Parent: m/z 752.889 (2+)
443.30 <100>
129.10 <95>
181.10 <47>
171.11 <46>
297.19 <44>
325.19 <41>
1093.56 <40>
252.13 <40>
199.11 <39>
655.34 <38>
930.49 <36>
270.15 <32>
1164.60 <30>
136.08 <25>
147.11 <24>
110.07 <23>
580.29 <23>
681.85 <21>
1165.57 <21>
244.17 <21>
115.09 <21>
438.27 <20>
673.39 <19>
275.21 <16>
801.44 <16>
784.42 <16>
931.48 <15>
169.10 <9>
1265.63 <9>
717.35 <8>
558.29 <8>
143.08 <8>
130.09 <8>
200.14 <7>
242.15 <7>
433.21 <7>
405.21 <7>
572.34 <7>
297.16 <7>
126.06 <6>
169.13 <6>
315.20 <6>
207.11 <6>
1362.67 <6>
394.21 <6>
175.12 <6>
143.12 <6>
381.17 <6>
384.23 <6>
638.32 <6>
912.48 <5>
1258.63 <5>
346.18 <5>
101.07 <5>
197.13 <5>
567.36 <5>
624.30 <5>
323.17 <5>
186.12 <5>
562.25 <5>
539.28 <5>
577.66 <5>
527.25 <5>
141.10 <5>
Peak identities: y1 +K = 147.11, y2 +K = 275.21, y4 +PA = 443.30, y5 +E = 572.34, y6 +T = 673.39, y7 +Q = 801.44, y8 +E = 930.49, y9 +Y = 1093.56, y10 +A = 1164.60, y11 +T = 1265.63, y12 +P = 1362.67, y12 2+ = 681.85, y13 2+ +A = 717.35, b2 +AA = 143.08, y1-H2O = 129.10, y1-NH3 = 130.09, y7-NH3 = 784.42, y8-H2O = 912.48, b4-H2O = 323.17, b5-H2O = 394.21, a2 = 115.09, internal-APT-H2O = 252.13, internal-APT = 270.15, internal-PAK = 297.19, internal-PTAY = 433.21, internal-PTAYE = 562.25, Imm-Q = 101.07, Imm-Y = 136.08
Matches:
#1 AAPTAYEQTEPAKK | very high
Modified residues: none
Matched intensity: 58%
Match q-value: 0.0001
Protein: DUF866 domain-containing protein (NCU08505, Q7SC96)
Protein positions: 81-94
Neutral mass: 1503.763 Da
Order taken from the database: P11-A12

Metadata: Species of origin: Neurospora crassa. Sample conditions: strain: FGSC 2489; genotype: wild type; medium: Vogel's salts, pre-grown on 2% sucrose; treatment: D-xylose; dose: 2 mM; time: 2 minute. Proteins were subjected to digestion with trypsin. The mass spectrometer was Q Exactive.